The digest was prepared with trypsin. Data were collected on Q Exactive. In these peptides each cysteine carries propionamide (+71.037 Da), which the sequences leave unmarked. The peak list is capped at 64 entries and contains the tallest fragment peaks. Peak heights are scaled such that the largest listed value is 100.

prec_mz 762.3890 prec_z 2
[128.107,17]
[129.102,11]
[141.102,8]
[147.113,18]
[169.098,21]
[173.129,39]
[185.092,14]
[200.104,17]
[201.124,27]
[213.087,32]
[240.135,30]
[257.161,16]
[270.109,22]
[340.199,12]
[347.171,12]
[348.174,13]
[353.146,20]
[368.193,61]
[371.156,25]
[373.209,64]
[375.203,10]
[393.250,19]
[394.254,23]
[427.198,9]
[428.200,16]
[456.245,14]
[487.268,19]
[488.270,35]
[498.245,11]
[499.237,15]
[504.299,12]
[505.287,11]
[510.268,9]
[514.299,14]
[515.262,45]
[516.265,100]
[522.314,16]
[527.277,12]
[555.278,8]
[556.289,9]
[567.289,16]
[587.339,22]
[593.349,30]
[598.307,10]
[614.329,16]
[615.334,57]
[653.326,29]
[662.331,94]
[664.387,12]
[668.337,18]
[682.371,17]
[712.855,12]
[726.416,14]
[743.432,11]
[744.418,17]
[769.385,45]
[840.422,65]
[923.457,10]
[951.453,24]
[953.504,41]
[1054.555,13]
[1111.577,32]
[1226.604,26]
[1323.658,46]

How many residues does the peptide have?
The peptide has 15 residues.

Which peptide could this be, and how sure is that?
- VTPN[+0.9840]GTLATTGHPEK - firm

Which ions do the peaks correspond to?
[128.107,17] [unknown]
[129.102,11] [y1-H2O]
[141.102,8] [unknown]
[147.113,18] [y1]
[169.098,21] [unknown]
[173.129,39] [a2]
[185.092,14] [unknown]
[200.104,17] [unknown]
[201.124,27] [b2]
[213.087,32] [unknown]
[240.135,30] [unknown]
[257.161,16] [unknown]
[270.109,22] [internal PN[+0.9840]G]
[340.199,12] [unknown]
[347.171,12] [unknown]
[348.174,13] [unknown]
[353.146,20] [unknown]
[368.193,61] [unknown]
[371.156,25] [internal TPN[+0.9840]G]
[373.209,64] [y3]
[375.203,10] [unknown]
[393.250,19] [unknown]
[394.254,23] [unknown]
[427.198,9] [unknown]
[428.200,16] [unknown]
[456.245,14] [unknown]
[487.268,19] [unknown]
[488.270,35] [unknown]
[498.245,11] [unknown]
[499.237,15] [unknown]
[504.299,12] [unknown]
[505.287,11] [unknown]
[510.268,9] [y4]
[514.299,14] [unknown]
[515.262,45] [unknown]
[516.265,100] [unknown]
[522.314,16] [unknown]
[527.277,12] [unknown]
[555.278,8] [internal PN[+0.9840]GTLA]
[556.289,9] [y11(2+)]
[567.289,16] [y5]
[587.339,22] [unknown]
[593.349,30] [unknown]
[598.307,10] [unknown]
[614.329,16] [unknown]
[615.334,57] [unknown]
[653.326,29] [y13-H2O(2+)]
[662.331,94] [y13(2+)]
[664.387,12] [unknown]
[668.337,18] [y6]
[682.371,17] [unknown]
[712.855,12] [y14(2+)]
[726.416,14] [unknown]
[743.432,11] [unknown]
[744.418,17] [unknown]
[769.385,45] [y7]
[840.422,65] [y8]
[923.457,10] [unknown]
[951.453,24] [unknown]
[953.504,41] [y9]
[1054.555,13] [y10]
[1111.577,32] [y11]
[1226.604,26] [y12]
[1323.658,46] [y13]